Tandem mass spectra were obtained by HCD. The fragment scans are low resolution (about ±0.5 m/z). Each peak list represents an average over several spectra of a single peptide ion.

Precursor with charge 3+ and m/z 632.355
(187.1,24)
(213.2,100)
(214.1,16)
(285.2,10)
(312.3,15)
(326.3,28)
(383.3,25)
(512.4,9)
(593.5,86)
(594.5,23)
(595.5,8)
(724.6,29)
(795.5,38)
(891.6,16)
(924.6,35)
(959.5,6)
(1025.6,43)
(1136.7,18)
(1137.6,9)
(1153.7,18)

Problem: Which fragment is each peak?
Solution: 213.2 (b2) | 326.3 (b3) | 383.3 (y3) | 593.5 (y5) | 594.5 (y5 M+1) | 724.6 (y6) | 795.5 (y7) | 924.6 (y8) | 1025.6 (y9) | 1136.7 (y10-NH3) | 1137.6 (y10-NH3 M+1) | 1153.7 (y10)

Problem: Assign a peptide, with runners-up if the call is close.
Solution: VLIVVAM(ox)QTEAMPLVHK
Reliability: 0.98
Not ruled out: n/a